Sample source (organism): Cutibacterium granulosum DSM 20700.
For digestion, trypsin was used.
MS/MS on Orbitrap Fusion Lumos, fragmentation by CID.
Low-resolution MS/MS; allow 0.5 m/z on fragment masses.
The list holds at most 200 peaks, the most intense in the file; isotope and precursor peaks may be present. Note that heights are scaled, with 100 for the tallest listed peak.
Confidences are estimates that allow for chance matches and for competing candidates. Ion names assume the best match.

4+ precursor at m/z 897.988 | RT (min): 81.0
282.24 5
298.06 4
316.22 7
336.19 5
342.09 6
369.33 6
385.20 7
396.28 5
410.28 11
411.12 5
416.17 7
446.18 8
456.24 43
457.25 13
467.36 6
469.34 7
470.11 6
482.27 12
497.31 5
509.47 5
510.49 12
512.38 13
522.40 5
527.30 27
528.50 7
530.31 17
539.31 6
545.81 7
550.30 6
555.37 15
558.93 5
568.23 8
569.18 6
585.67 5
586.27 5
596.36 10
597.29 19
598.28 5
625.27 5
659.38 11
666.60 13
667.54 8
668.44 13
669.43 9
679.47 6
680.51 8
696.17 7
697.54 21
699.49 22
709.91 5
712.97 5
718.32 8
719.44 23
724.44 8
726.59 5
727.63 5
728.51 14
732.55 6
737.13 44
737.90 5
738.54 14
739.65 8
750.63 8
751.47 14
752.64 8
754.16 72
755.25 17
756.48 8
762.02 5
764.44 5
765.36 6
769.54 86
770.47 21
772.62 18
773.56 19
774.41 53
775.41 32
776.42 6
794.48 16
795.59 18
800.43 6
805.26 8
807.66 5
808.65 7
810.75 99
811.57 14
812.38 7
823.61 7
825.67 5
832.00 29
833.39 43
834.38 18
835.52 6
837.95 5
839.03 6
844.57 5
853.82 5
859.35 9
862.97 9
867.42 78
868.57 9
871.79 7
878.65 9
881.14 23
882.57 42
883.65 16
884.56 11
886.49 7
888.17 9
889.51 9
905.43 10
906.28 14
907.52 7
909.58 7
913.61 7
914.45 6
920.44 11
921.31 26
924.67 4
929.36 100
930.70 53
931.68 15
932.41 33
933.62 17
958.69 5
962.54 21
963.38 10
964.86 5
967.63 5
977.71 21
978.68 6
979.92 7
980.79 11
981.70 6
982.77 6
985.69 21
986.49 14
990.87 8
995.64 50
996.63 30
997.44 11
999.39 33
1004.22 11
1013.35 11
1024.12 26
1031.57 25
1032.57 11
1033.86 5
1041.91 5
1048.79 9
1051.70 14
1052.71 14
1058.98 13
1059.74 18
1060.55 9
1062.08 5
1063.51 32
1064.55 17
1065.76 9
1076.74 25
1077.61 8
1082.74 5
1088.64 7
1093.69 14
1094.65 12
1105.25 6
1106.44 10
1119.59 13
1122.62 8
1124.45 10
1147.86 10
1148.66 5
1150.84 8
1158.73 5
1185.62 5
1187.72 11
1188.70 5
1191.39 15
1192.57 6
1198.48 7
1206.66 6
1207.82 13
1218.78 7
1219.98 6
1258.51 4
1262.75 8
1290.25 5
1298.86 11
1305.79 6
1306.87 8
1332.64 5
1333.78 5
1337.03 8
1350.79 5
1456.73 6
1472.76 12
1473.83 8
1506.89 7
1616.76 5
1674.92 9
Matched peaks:
- b4-H2O, 396.28
- y3, 416.17
- y4-H2O, 512.38
- b5, 527.30
- b5 iso1, 528.50
- y4, 530.31
- y10²⁺, 596.36
- y5, 659.38
- b7-NH3, 680.51
- b7, 697.54
- y13²⁺, 737.13
- b15²⁺, 754.16
- y14²⁺, 772.62
- y6, 774.41
- y6 iso1, 775.41
- b16²⁺, 810.75
- b17²⁺, 867.42
- y7, 905.43
- y18²⁺, 929.36
- y19²⁺, 985.69
- b10, 995.64
- b10 iso1, 996.63
- y9, 1063.51
- y9 iso1, 1064.55
- y11, 1262.75
- y13, 1472.76
- y13 iso1, 1473.83
- b15, 1506.89
Top candidate: LAQTLGIQAVPMLVAIIGGQAAPLAQGTMDENQLR - 90%
Molecular formula: C156H266N44O48S2; Calculated monoisotopic mass: 3587.9168 Da; Share of listed intensity explained: 30%; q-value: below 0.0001; Neutral mass: 3587.923 Da; Order not shown by the fragments: L1-L5, G6-I7, Q8-V10, P11-A15, G18-A21, P23-L24, G27-T28, Q33-R35